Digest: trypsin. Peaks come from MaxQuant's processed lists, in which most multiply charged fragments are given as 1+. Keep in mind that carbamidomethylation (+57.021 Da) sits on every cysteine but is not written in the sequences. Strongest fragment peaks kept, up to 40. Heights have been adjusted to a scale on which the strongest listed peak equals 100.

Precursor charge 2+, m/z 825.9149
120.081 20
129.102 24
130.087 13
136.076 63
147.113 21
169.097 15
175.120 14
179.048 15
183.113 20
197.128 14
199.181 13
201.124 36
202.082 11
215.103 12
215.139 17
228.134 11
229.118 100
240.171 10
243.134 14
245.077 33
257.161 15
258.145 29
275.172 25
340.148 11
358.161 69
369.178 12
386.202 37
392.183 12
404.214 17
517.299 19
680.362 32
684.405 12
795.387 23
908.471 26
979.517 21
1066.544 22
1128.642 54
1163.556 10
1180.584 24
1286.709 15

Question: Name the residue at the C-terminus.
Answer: The residue is lysine (K).

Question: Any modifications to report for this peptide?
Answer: No modifications to list.

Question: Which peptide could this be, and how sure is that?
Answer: {"LDELNSALDYLEQK": 0.99}

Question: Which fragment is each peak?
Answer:
mz,ion
129.10,y1-H2O
130.09,y1-NH3
136.08,imm(Y)
147.11,y1
201.12,a2
202.08,int NS
215.14,int EL-CO
228.13,int LN
229.12,b2
243.13,int EL
245.08,int DE
257.16,y2-H2O
258.15,y2-NH3
275.17,y2
340.15,b3-H2O
358.16,b3
386.20,y3-H2O
392.18,int LDY
404.21,y3
517.30,y4
680.36,y5
795.39,y6
908.47,y7
979.52,y8
1066.54,y9
1163.56,y10-NH3
1180.58,y10

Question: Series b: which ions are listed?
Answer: b2 and b3.

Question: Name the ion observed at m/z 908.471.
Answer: mz=908.471; ion=y7; description=the last 7 residues (LDYLEQK), charge 1+